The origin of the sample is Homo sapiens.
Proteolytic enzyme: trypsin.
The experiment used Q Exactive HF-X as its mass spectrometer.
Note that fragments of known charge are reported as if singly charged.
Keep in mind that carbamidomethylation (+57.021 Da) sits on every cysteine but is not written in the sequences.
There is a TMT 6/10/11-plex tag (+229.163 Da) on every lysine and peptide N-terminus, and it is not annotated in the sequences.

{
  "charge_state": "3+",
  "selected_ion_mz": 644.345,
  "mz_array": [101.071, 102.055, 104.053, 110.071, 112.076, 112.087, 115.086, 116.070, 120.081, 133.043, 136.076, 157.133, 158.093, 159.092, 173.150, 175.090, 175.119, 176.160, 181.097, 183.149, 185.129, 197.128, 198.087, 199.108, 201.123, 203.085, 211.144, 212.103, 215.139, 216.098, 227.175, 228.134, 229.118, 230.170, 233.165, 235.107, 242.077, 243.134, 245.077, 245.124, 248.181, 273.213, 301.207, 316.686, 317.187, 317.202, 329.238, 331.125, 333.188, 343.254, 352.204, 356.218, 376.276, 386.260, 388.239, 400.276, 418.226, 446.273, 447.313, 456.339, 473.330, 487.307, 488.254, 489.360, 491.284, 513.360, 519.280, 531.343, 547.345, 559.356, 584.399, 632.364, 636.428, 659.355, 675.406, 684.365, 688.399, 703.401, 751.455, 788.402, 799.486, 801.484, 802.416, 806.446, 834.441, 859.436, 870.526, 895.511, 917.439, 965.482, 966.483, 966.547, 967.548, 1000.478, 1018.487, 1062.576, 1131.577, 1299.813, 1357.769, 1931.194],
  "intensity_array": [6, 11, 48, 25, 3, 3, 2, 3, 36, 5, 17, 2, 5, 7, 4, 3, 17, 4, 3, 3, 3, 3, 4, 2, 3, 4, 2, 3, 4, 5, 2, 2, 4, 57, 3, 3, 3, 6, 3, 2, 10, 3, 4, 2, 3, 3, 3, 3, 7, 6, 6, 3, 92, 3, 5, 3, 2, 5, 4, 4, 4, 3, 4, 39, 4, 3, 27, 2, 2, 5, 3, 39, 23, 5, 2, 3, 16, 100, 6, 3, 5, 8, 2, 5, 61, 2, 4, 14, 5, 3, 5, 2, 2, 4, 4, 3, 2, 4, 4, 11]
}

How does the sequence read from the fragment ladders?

Charge 3+ and m/z 644.345 put the neutral mass of the precursor at 1930.013 Da.

In the y series, reading runs from the C-terminus and begins at water plus a proton (19.018):
y1 376.276: +357.258 = K(+229.16)
y2 489.360: +113.084 = L/I
y3 636.428: +147.068 = F
y4 751.455: +115.027 = D
y6 895.511: +144.056 = perhaps G + S (order unknown)
y7 966.547: +71.036 = A
MH+ minus the last y ion: 964.47 = a stretch of undetermined residues

b ladder, read from the N-terminal end, beginning with a proton (1.007):
b1 301.207: +300.200 = A with the terminal +229.16
b2 388.239: +87.032 = S
b3 519.280: +131.041 = M
b4 632.364: +113.084 = L/I
b5 703.401: +71.037 = A
b6 834.441: +131.040 = M
b7 965.482: +131.041 = M

Combined: ASMLAMMA<gap 144.056>DFLK. These steps give only the mass of each gap. Each L may be isoleucine.

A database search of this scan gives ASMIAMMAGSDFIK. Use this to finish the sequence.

144.056 Da is GS, whose residues add up to 144.053.
Its calculated mass is 1930.013 Da, and the precursor gives 1930.013.

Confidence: near certain
Matched peaks: b5+ = 703.40; y1+ = 376.28; b6+ = 834.44; intact tag = 230.17; Imm-M = 104.05; y2+ = 489.36; b4+ = 632.36; Imm-F = 120.08; b3+ = 519.28; y3+ = 636.43; y6+ = 895.51; y4+ = 751.46; b2+ = 388.24; int(AGS) = 216.10; a6+ = 806.45; a3+ = 491.28; b1+ = 301.21; int(AM) = 203.09; int(AGS-H2O) = 198.09; int(AM-CO) = 175.09; int(AGSD) = 331.13; int(IA) = 185.13; b7+ = 965.48; a1+ = 273.21; y7+ M+1 = 967.55; int(IA-CO) = 157.13; y7+ = 966.55; a5+ = 675.41